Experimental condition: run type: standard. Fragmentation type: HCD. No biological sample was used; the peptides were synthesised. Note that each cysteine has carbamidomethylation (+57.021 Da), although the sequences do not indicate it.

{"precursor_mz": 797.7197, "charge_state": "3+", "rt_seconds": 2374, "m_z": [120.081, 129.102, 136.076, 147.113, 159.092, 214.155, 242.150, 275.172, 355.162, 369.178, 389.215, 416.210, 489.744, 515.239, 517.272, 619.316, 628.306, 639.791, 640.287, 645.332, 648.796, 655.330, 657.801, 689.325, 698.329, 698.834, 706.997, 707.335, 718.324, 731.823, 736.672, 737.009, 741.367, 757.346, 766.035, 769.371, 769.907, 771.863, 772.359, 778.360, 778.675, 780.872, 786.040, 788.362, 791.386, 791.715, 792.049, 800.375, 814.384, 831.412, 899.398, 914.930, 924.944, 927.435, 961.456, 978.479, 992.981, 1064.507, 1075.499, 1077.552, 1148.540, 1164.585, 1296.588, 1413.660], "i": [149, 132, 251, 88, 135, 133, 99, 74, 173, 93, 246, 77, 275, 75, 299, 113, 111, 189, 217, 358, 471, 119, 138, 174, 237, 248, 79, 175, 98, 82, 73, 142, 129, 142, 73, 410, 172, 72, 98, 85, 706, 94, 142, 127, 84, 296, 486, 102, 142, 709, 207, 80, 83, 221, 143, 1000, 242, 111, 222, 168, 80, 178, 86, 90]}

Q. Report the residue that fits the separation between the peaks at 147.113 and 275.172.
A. Gap of 128.059 observed, consistent with residue mass 128.059 for glutamine (Q).

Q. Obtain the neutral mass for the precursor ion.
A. The neutral mass is 2390.137 Da, from (m/z − 1.00728) × 3.

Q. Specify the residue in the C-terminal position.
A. K = lysine.

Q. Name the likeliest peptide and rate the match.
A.
* QLSFKNSDGSYSVFWQQNQK: 0.99

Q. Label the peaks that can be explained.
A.
120.081	Imm-F
129.102	y1-18
136.076	Imm-Y
147.113	y1
159.092	Imm-W
214.155	a2
242.150	b2
275.172	y2
389.215	y3
416.210	y6^2
489.744	y7^2
517.272	y4
628.306	y5-17
645.332	y5
648.796	b12-18^2
657.801	b12^2
698.329	b13-18^2
698.834	b13-18^2 M+1
707.335	b13^2
771.863	b14-18^2
772.359	b14-17^2
780.872	b14^2
791.715	p-18^3
792.049	p-17^3
814.384	y6-17
831.412	y6
961.456	y7-17
978.479	y7
1064.507	b10
1075.499	y18^2
1077.552	y8
1164.585	y9
1296.588	b12-18
1413.660	b13

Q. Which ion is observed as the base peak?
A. The m/z 978.479 peak is y7, meaning the last 7 residues (FWQQNQK), charge 1+.

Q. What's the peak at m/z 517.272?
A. At m/z 517.272: y4, corresponding to the last 4 residues (QNQK), charge 1+.

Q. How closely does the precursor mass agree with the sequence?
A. The expected m/z is 797.7170, making the error +3.4 ppm.